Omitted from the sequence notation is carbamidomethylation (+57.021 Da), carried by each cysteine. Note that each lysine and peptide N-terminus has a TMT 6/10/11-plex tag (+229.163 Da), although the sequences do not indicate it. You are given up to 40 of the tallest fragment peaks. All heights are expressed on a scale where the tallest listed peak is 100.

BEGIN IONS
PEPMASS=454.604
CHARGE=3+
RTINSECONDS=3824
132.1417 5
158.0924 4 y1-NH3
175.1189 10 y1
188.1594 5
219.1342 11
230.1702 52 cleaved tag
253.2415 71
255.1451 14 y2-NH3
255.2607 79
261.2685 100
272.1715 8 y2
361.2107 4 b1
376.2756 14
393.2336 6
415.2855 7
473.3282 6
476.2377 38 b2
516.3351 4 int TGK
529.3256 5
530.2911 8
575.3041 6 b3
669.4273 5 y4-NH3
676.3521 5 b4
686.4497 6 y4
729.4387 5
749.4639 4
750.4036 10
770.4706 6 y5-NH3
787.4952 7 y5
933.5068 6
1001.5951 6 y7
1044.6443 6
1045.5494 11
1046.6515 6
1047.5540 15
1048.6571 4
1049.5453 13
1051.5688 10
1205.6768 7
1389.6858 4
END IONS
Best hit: MDVTGKPR
Probability: 0.99
Chemical formula: C53[13C]8H106N14[15N]2O16S | Theoretical neutral mass: 1360.7903 Da | Bonds covered: 6 of 7 | From protein: Sperm-associated antigen 17 (MGAL_10B059837, A0A8B6EU46) | Protein positions: 2098-2105 | Neutral mass: 1360.790 Da | Order not shown by the fragments: G5-K6

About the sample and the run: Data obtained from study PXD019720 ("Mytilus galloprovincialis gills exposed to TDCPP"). The sample was obtained from Mytilus galloprovincialis. Conditions of this sample: run type: fraction series; material: gills; mixed conditions: control, solvent control (acetone) and TDCPP 10 µg/L at 7 and 28 days; extract: high pH reversed-phase peptide fraction; fraction: fraction 6. Cleaved with trypsin. Recorded on LTQ Orbitrap Elite.